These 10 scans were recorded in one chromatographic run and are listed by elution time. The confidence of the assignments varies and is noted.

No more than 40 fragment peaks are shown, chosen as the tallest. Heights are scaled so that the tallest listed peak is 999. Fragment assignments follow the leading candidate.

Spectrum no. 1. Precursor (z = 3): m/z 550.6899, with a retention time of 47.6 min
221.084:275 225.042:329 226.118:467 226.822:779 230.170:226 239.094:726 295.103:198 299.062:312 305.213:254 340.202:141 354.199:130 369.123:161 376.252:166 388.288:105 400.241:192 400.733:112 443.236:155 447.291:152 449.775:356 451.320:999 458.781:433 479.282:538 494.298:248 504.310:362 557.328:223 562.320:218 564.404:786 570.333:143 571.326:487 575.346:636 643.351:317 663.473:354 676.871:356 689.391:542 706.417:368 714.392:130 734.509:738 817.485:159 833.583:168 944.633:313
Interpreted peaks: y1 at 451.320, y2 at 564.404, y3 at 663.473, y4 at 734.509, y5 at 833.583, b6 at 817.485, b7(2+) at 458.781, b8(2+) at 494.298, b6-18(2+) at 400.241, b6-17(2+) at 400.733, b7-18(2+) at 449.775, whole tag at 305.213
What it could be:
- AAGANK[+304.2071]VAVIK[+304.2071] 99%
Theoretical neutral mass: 1649.0485 Da
Intensity explained: 35%

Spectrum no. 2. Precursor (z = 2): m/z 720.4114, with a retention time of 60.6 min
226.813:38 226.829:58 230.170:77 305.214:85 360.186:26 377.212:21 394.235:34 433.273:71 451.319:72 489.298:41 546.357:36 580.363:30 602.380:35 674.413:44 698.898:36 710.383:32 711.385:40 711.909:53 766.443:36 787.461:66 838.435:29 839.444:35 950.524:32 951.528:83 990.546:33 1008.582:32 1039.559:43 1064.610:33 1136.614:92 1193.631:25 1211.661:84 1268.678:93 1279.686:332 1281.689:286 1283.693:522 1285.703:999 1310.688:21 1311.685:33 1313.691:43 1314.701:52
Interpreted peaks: y3 at 377.212, y6 at 710.383, y7 at 838.435, y8 at 951.528, b2 at 489.298, b3 at 602.380, b5 at 787.461, b6 at 950.524, y3-17 at 360.186, whole tag at 305.214
What it could be:
- [+304.2071]-PSLQGYITTR 90%
Theoretical neutral mass: 1438.8105 Da
Intensity explained: 12%

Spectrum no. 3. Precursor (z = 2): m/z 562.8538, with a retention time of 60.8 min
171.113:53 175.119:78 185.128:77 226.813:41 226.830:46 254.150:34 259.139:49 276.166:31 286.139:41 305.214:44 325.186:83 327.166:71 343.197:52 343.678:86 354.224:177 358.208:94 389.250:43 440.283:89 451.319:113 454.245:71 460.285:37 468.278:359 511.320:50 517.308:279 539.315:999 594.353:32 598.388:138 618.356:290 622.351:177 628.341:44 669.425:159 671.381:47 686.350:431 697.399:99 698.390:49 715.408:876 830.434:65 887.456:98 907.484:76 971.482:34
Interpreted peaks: y1 at 451.319, y2 at 598.388, y3 at 669.425, b2 at 185.128, b4 at 343.197, b4-18 at 325.186, whole tag at 305.214
What it could be:
- LAASIAFK[+304.2071] 85%
Theoretical neutral mass: 1123.6926 Da
Intensity explained: 12%

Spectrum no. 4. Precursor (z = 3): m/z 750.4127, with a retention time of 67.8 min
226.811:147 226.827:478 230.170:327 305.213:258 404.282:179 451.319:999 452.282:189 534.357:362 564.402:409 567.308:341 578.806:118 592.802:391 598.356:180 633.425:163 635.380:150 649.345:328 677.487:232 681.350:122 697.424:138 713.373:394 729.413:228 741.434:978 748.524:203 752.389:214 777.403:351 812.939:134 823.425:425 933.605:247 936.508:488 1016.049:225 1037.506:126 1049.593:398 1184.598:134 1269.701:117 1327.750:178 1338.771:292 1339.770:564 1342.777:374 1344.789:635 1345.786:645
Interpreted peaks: nothing assigned
What it could be: no reliable match

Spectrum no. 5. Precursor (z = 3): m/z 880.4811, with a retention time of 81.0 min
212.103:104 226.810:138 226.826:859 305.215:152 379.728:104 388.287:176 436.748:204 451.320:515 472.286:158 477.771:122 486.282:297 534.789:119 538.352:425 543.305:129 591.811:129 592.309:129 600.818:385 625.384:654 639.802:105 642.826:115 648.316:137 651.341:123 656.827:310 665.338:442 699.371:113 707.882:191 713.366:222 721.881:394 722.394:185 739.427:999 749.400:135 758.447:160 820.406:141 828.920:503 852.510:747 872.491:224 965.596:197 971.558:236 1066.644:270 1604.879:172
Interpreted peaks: y1 at 451.320, y2 at 538.352, y3 at 625.384, y4 at 739.427, y5 at 852.510, y6 at 965.596, y7 at 1066.644, b2 at 212.103, b4 at 758.447, b4(2+) at 379.728, b5 at 872.491, b5(2+) at 436.748, b6 at 971.558, b6(2+) at 486.282, b7(2+) at 543.305, b8(2+) at 600.818, b9(2+) at 665.338, b10(2+) at 721.881, y4-17 at 722.394, b6-17(2+) at 477.771, b7-17(2+) at 534.789, b8-18(2+) at 591.811, b8-17(2+) at 592.309, b9-17(2+) at 656.827, b10-17(2+) at 713.366, b12-18(2+) at 828.920, whole tag at 305.215
What it could be:
- PNNK[+304.2071]NVNDELMTLLNSSK[+304.2071] 99%
Theoretical neutral mass: 2638.4245 Da
Intensity explained: 77%
Taxon: Bdellovibrio bacteriovorus

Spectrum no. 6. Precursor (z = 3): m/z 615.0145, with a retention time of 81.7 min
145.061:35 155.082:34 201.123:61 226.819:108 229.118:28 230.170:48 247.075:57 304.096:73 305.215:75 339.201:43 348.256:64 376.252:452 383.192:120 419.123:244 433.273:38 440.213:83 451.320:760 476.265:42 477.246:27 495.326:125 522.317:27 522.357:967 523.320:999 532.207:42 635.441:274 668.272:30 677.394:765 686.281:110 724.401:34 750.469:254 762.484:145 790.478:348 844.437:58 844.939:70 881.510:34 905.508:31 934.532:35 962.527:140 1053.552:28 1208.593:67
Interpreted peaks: y1 at 451.320, y2 at 522.357, y3 at 635.441, y4 at 750.469, y5 at 881.510, y7 at 1053.552, b1 at 376.252, b2 at 523.320, b4 at 677.394, b5 at 790.478, b6 at 905.508, b7 at 962.527, b9 at 1208.593, a1 at 348.256, a2 at 495.326, a5 at 762.484, a7 at 934.532, int. PG at 155.082, int. LN[+0.9840]-28 at 201.123, int. LN[+0.9840] at 229.118, int. MD at 247.075, int. N[+0.9840]GM at 304.096, int. PGLN[+0.9840] at 383.192, int. N[+0.9840]GMD at 419.123, int. PGLN[+0.9840]G at 440.213, whole tag at 305.215
What it could be:
- [+304.2071]-AFPGLN[+0.9840]GMDLAK[+304.2071] 99%
Theoretical neutral mass: 1842.0207 Da
Intensity explained: 90%

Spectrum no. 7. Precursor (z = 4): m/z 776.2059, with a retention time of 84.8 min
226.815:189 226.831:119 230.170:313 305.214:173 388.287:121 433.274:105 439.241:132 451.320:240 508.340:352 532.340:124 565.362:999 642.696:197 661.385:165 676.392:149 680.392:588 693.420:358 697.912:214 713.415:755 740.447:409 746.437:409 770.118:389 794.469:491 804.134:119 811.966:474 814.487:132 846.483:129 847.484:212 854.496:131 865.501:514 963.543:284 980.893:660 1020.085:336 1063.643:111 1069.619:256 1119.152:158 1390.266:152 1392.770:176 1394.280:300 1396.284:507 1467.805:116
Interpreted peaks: nothing assigned
What it could be: unknown

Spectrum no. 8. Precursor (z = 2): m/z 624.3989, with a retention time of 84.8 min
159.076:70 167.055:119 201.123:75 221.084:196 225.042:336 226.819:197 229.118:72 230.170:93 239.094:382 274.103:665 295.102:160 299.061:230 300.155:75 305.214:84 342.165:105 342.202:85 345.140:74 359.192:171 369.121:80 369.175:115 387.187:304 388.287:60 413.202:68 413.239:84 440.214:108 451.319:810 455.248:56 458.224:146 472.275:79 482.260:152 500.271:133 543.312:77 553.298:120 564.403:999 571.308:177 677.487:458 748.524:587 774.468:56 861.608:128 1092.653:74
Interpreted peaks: y1 at 451.319, y2 at 564.403, y3 at 677.487, y4 at 748.524, y5 at 861.608, b2 at 159.076, b3 at 274.103, b4 at 387.187, b5 at 500.271, b6 at 571.308, b4-18 at 369.175, b5-18 at 482.260, b6-18 at 553.298, a4 at 359.192, a5 at 472.275, a6 at 543.312, int. DL-28 at 201.123, int. DL at 229.118, int. ADL at 300.155, int. DLL at 342.202, int. ADLL at 413.239, whole tag at 305.214
What it could be:
- SADLLAILK[+304.2071] 99%
Theoretical neutral mass: 1246.7821 Da
Intensity explained: 68%

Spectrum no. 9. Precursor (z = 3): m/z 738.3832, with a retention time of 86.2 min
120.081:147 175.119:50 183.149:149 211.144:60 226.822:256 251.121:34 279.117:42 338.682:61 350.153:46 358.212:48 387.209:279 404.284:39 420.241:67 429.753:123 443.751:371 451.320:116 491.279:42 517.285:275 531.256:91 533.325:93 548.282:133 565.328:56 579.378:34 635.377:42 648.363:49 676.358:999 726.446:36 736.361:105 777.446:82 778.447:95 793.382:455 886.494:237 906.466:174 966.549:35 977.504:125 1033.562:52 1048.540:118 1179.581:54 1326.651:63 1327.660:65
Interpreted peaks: y1 at 175.119, y4 at 548.282, y6 at 736.361, y7 at 793.382, y8 at 906.466, y9 at 977.504, y10 at 1048.540, y11 at 1179.581, y12 at 1326.651, b2 at 491.279, b4 at 676.358, b6 at 886.494, b7 at 1033.562, y4-17 at 531.256, a4 at 648.363, int. PI-28 at 183.149, int. PI at 211.144, int. FM-28 at 251.121, int. FM at 279.117, int. FMA at 350.153, int. PIF at 358.212, Imm-F at 120.081, y12 M+1 at 1327.660
What it could be:
- [+304.2071]-ADGQPIFMAAIGSTPFER selected as M+1 99%
Theoretical neutral mass: 2211.1319 Da
Intensity explained: 62%

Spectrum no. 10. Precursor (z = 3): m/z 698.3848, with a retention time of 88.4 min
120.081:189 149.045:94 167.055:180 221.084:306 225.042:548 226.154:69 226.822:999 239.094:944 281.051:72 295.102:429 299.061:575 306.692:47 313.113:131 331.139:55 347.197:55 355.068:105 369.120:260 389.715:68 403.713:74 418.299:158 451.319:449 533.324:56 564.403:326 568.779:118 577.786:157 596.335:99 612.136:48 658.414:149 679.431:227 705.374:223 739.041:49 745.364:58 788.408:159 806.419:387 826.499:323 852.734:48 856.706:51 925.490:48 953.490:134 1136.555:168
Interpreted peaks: y1 at 451.319, y2 at 564.403, y3 at 679.431, y4 at 826.499, b1 at 418.299, b2 at 533.324, b4 at 705.374, b5 at 806.419, b6 at 953.490, b5-18 at 788.408, b8-18 at 1136.555, a6 at 925.490, Imm-F at 120.081
What it could be:
- [+304.2071]-IN[+0.9840]GDTFNSIFDIK[+304.2071] 99%
Theoretical neutral mass: 2092.1338 Da
Intensity explained: 33%

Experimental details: The protease used was trypsin. The mass spectrometer was Orbitrap Fusion Lumos.